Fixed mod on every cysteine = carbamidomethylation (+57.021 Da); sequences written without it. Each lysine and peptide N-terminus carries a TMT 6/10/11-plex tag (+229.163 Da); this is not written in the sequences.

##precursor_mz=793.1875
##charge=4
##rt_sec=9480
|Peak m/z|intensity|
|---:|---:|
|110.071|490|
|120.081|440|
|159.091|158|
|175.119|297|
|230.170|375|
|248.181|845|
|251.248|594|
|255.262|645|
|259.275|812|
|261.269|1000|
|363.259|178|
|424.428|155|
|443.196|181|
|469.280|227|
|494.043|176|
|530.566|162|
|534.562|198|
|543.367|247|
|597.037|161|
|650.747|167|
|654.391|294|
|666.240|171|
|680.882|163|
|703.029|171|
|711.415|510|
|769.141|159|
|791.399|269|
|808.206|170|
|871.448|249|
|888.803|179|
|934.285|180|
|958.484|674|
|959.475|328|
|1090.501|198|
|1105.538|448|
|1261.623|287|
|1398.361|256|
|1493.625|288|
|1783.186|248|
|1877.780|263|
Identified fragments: Imm-H 110.071 | Imm-F 120.081 | y1 175.119 | intact tag 230.170 | y4-NH3 469.280 | y6 654.391 | y7 711.415 | y8 871.448 | y9 958.484 | y10 1105.538 | y12 1261.623
Best candidate: NIKLEHQNVNLFGVFSCGPAPLTR
Certainty: very likely, 90%
Molecular formula: C137[13C]8H231N37[15N]2O38S | Bonds covered: 7 of 23 | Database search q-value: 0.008 | Precursor neutral mass: 3168.721 Da | Stretches of unproven order: N1-F12, G13-V14, P19-T23

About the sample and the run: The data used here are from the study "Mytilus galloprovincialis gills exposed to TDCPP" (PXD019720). Taxon: Mytilus galloprovincialis. Conditions of this sample: run type: fraction series; material: gills; mixed conditions: control, solvent control (acetone) and TDCPP 10 µg/L at 7 and 28 days; extract: high pH reversed-phase peptide fraction; fraction: fraction 8. Proteolysis was carried out with trypsin. The instrument used was LTQ Orbitrap Elite.